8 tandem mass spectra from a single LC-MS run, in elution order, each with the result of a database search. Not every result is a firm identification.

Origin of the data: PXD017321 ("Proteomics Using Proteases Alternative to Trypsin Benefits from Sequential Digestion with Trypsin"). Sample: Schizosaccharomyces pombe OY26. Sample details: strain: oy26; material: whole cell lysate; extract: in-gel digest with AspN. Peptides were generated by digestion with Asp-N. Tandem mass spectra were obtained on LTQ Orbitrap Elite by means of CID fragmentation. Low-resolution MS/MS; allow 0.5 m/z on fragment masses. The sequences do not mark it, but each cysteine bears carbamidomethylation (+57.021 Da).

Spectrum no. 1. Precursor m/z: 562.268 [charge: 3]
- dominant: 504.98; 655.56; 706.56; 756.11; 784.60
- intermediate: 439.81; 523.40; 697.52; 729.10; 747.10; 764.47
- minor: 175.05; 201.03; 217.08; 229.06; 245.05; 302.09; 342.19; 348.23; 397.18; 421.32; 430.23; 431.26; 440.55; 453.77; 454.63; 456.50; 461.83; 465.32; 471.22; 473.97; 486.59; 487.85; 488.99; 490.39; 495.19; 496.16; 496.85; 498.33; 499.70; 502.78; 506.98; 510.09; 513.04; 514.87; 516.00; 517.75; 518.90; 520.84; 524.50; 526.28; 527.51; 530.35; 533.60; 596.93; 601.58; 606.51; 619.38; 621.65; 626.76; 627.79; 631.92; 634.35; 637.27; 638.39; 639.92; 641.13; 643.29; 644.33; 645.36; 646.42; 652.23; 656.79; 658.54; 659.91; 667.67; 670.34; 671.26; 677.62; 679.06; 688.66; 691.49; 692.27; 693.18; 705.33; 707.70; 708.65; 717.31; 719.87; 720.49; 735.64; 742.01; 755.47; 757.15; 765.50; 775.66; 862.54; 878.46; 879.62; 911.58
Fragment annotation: b14^2+ (756.11); b15^2+ (784.60); y13^2+ (655.56); b13^2+ (706.56); y14^2+ (729.10); y15^2+ (764.47); b13-H2O^2+ (697.52); b14-H2O^2+ (747.10); b15^3+ (523.40); b2 (229.06); y2 (175.05)
Possible sequences:
#1 (ac)-DAFGTAHRAHSSMVGV: 0.85
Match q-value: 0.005
Protein match: Phosphoglycerate kinase (pgk1, O60101)
Protein positions: 162-177
Protein's organism: Schizosaccharomyces pombe

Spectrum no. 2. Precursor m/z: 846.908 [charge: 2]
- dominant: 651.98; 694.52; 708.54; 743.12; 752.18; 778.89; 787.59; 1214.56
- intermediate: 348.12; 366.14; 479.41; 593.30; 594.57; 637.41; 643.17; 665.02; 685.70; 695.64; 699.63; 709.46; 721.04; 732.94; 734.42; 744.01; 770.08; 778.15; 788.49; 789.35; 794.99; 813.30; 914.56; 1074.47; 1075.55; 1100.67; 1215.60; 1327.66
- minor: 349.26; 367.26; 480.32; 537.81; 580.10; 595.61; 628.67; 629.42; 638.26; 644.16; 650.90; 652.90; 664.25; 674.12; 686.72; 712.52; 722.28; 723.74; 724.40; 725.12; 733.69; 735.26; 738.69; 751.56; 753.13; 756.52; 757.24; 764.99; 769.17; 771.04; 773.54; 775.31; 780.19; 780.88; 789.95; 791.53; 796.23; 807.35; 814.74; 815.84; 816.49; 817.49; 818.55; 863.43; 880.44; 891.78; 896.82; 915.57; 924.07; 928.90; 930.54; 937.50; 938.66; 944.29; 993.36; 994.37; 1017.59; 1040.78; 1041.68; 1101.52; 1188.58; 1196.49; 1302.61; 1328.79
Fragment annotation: b13^2+ (708.54); b12^2+ (651.98); b14^2+ (752.18); b15^2+ (787.59); y12 (1214.56); b3 (366.14); y14^2+ (732.94); b4 (479.41); b9 (1074.47); y12 M+1 (1215.60); y9 (813.30); y13 (1327.66); b5 (593.30); b9 M+1 (1075.55); y11 (1100.67); y10 (914.56); b3-H2O (348.12); y8 (756.52); y13^2+ (664.25); b8 (937.50); b3 M+1 (367.26); b7-NH3 (863.43); y13 M+1 (1328.79); y10 M+1 (915.57); b11 (1188.58); y12-H2O (1196.49); b12 (1302.61); b7 (880.44); b4 M+1 (480.32); y11 M+1 (1101.52)
Possible sequences:
#1 DIHINWTGHGGNISAT: 0.99
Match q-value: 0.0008
Protein match: 6-phosphogluconate dehydrogenase, decarboxylating (SPBC660.16, P78812)
Protein positions: 473-488
Protein's organism: Schizosaccharomyces pombe

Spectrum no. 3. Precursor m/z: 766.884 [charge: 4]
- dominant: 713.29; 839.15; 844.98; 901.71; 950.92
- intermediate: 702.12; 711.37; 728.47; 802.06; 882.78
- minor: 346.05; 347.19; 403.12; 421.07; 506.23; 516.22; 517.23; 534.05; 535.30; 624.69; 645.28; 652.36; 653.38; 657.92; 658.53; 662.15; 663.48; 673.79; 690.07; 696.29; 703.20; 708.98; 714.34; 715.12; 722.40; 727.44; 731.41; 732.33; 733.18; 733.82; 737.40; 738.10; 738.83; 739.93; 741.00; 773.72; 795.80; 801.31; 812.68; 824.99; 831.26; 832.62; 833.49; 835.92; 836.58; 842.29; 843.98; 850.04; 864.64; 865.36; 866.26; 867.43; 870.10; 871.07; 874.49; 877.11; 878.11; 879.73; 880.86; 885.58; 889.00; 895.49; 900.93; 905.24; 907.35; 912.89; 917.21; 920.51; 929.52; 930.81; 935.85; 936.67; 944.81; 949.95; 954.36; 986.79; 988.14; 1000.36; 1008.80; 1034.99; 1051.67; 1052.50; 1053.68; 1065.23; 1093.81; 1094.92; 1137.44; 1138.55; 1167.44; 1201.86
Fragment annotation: y7-NH3 (713.29); b15^2+ (802.06); y20^3+ (702.12); y20^2+ (1052.50); y17^2+ (885.58); b6 (663.48); b4 (421.07); y16^2+ (835.92); y7-NH3 M+1 (714.34)
Possible sequences:
#1 DTFGIEEGLMTTVHATTATQ(deam)KTVDGPSKK: 0.25

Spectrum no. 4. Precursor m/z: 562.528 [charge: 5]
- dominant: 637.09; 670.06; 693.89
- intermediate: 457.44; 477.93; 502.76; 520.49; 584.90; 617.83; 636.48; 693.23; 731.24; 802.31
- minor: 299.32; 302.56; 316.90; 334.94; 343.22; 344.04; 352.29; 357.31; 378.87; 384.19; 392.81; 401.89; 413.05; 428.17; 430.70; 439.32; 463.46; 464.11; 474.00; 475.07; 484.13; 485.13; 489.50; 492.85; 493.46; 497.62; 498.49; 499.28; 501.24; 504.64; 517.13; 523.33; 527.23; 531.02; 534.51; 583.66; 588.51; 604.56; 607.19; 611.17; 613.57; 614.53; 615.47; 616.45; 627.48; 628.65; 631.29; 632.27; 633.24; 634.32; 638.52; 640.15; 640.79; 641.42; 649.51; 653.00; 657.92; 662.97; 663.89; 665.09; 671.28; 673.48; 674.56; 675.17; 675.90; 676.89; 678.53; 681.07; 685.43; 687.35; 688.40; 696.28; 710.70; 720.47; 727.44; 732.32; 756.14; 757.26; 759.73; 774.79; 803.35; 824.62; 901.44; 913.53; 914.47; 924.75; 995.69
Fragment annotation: y20^3+ (637.09); y22^3+ (693.89); y21^3+ (670.06); y10^2+ (457.44); y19^3+ (617.83); b7 (802.31); y18^3+ (584.90); b6 (731.24); b7^2+ (401.89); b5 (632.27); y10 (913.53); b7 M+1 (803.35); b5 M+1 (633.24); b6 M+1 (732.32); b8 (901.44)
Possible sequences:
#1 DMRQTVAVGVIKAVEKVAPGAAKVTKAA: 0.99
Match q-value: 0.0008

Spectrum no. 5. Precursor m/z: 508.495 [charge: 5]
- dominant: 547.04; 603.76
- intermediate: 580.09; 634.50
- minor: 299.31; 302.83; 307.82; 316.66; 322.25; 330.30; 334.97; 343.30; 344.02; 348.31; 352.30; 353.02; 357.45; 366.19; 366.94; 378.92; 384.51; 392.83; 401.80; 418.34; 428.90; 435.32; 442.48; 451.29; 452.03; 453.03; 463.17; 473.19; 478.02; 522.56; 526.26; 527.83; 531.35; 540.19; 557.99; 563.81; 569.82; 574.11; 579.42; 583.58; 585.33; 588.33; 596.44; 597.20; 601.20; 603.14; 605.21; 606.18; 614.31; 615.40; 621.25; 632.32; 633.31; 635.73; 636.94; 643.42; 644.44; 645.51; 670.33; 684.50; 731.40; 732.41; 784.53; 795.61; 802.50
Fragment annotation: y19^3+ (603.76); y17^3+ (547.04); y18^3+ (580.09); b6-H2O^2+ or y8^2+ (357.45); b5 (632.32); y7 (643.42); b6 (731.40); b5-H2O (614.31); b5 M+1 (633.31); b6 M+1 (732.41); y7 M+1 (644.44)
Possible sequences:
#1 DMRQTVAVGVIKAVEKVAPGAAKVT: 0.90
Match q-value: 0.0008

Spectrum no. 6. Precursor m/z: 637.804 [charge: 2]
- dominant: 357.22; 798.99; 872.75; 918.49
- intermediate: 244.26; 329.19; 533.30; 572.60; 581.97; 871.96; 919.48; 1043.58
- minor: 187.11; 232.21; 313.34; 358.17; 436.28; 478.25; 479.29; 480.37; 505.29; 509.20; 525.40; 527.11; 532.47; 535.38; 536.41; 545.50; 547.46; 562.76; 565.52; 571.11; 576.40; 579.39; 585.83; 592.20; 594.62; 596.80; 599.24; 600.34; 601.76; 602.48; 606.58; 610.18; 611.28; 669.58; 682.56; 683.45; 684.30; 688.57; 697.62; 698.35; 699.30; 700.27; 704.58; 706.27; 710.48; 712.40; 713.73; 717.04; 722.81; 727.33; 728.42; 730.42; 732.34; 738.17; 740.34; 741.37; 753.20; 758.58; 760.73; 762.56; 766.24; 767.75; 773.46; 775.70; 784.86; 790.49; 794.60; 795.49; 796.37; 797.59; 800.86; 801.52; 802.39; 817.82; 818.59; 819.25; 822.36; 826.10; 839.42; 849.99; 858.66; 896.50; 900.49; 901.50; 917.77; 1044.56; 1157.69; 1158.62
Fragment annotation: y9 (918.49); b4 (357.22); b3 (244.26); y9 M+1 (919.48); b11 (1043.58); a4 (329.19); b9 (839.42); y9-H2O (900.49); b8 (740.34); b10 (896.50); b11 M+1 (1044.56); y5 (535.38); y2 (232.21); b8 M+1 (741.37); b2 (187.11); b4 M+1 (358.17); b9-NH3 (822.36)
Possible sequences:
#1 DAGLPGDNVGFNV: 0.99
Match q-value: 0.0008

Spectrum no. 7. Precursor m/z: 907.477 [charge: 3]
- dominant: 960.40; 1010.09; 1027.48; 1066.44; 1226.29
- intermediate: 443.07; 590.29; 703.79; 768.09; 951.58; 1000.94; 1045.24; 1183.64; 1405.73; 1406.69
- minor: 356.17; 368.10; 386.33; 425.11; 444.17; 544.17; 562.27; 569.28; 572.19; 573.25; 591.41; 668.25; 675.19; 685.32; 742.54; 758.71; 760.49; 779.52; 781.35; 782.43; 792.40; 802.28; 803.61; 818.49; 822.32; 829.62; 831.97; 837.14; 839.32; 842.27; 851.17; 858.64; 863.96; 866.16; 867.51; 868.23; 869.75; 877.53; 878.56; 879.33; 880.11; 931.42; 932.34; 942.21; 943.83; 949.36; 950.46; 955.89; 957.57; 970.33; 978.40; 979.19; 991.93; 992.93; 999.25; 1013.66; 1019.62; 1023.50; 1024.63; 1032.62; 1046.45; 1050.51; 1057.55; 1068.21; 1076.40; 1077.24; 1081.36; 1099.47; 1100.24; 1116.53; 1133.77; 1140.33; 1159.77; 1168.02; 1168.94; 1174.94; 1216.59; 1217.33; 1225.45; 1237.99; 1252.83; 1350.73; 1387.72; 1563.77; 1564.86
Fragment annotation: y18^2+ (960.40); y20^2+ (1066.44); b19^2+ (1027.48); b5 (590.29); y12^2+ (703.79); y19-H2O^2+ or y19-NH3^2+ (1000.94); y12 (1405.73); b4 (443.07); y12 M+1 (1406.69); y13-H2O^2+ (758.71); y6 (668.25); y15^2+ (867.51); b5 M+1 (591.41); y3 (356.17); b21^2+ (1133.77); y9 (1032.62); b5-H2O (572.19); y5 (569.28); b7 (802.28); b4 M+1 (444.17); b3-H2O (368.10); y8-H2O (877.53); y7 (781.35)
Possible sequences:
#1 (ac)-DIDGFLVGGASLKPEFHNIVNVHSL: 0.80

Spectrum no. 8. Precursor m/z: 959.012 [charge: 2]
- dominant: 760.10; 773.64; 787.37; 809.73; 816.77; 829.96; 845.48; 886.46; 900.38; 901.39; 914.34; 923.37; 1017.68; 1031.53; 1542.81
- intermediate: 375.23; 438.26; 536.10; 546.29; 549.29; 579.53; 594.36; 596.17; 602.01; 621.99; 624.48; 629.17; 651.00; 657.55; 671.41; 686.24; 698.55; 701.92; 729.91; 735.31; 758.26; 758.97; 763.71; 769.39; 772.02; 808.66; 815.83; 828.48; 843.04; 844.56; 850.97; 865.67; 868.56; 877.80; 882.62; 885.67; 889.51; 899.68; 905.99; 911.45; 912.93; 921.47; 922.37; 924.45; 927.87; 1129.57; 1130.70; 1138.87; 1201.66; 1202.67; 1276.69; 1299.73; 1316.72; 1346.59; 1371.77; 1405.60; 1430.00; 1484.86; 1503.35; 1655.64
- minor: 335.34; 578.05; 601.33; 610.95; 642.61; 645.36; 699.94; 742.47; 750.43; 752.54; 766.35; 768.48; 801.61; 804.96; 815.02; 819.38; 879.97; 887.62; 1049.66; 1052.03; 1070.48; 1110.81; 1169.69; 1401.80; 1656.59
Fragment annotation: y9 (900.38); b9 (886.46); b15 (1542.81); y10 (1031.53); b8 (787.37); b10 (1017.68); y9 M+1 (901.39); y12 (1201.66); y11 (1130.70); y14 (1371.77); b5 (546.29); b13-NH3 (1299.73); y4 (375.23); y15 (1484.86); b8-H2O (769.39); b13 (1316.72); b9-H2O (868.56); y6 (601.33); b9 M+1 (887.62)
Possible sequences:
#1 DFGLIGLAVMGQNLILN(deam)GA: 0.95
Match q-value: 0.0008
Protein match: 6-phosphogluconate dehydrogenase, decarboxylating (SPBC660.16, P78812)
Protein positions: 8-26
Protein's organism: Schizosaccharomyces pombe